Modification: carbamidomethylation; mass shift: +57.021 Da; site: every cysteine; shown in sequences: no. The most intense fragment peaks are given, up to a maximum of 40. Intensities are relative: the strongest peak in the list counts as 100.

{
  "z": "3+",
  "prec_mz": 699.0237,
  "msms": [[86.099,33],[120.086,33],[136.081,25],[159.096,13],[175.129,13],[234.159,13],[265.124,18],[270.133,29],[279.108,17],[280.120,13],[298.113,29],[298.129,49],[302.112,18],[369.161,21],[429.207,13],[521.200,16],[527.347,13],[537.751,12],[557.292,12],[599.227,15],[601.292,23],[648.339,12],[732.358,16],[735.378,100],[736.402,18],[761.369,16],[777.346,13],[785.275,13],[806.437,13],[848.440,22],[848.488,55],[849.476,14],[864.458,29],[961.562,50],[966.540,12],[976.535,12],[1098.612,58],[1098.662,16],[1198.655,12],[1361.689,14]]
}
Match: (pyro)-QWADDWLVHLISPNVYR
Certainty: 99%
Next best: none
Modified residues: cyclisation to pyroglutamate on the N-terminus; Calculated monoisotopic mass: 2094.0323 Da; Precursor mass error: +8.1 ppm; Matched intensity: 36%; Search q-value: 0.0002; Protein: Prostaglandin E synthase 2 (PTGES2, Q9H7Z7); Protein's organism: Homo sapiens
Marked peaks:
735.38 → y6
1098.61 → y9
961.56 → y8
86.10 → immonium L/I
298.11 → b2
369.16 → b3
785.28 → b6
806.44 → y13^2
648.34 → y5

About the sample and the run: Sample species: Homo sapiens. Peptides were produced with trypsin as the protease. Acquired on TripleTOF 5600.